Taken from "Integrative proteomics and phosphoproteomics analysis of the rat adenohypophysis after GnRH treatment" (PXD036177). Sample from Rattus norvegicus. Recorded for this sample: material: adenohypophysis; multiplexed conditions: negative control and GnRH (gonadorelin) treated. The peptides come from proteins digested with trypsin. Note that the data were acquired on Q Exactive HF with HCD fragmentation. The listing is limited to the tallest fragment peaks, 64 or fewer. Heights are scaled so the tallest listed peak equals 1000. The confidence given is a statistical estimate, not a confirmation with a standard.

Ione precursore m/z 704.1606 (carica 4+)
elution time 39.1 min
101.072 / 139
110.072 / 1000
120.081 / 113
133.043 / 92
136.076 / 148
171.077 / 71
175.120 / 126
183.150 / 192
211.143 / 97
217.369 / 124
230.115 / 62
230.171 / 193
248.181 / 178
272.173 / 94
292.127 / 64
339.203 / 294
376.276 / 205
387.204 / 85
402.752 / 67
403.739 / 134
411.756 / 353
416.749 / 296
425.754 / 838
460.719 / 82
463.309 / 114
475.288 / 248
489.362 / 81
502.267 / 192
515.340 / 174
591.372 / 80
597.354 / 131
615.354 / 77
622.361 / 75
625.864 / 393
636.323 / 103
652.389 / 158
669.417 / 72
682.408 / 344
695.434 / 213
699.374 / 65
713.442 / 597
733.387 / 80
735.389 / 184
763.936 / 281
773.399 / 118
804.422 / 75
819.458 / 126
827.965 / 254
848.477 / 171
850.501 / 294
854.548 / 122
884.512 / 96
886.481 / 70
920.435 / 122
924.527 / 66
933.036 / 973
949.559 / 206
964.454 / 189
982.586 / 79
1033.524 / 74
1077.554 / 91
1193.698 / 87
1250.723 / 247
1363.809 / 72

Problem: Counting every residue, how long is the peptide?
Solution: Number of residues: 21.

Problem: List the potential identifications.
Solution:
* (tmt)-ITAPTHVPLQYIGPNQPQK(tmt)PR, 99%

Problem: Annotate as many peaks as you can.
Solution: 175.120 y1, 272.173 y2, 854.548 y5, 1193.698 y8, 597.354 y8^2, 1250.723 y9, 625.864 y9^2, 1363.809 y10, 682.408 y10^2, 763.936 y11^2, 827.965 y12^2, 884.512 y13^2, 933.036 y14^2, 622.361 y14^3, 515.340 b3, 713.442 b5, 850.501 b6, 425.754 b6^2, 475.288 b7^2, 819.458 y12-NH3^2, 924.527 y14-NH3^2, 695.434 b5-H2O, 416.749 b6-H2O^2, 183.150 PL-CO internal, 211.143 PL internal, 292.127 QY internal, 339.203 PLQ internal, 502.267 PLQY internal, 615.354 PLQYI internal, 101.072 imm. Q, 110.072 imm. H, 136.076 imm. Y, 230.171 intact tag

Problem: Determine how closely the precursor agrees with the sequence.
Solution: The calculated m/z is 704.1602, so the error is +0.5 ppm.

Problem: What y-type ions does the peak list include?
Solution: y1, y2, y5, y8, y9, y10, y11, y12, y13 and y14.

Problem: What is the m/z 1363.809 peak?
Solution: What appears at m/z 1363.809 is y10, namely the last 10 residues (IGPNQPQKPR), charge 1+.

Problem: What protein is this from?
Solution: Serine--tRNA ligase, mitochondrial (Sars2, D3ZM09), residues 490 to 510.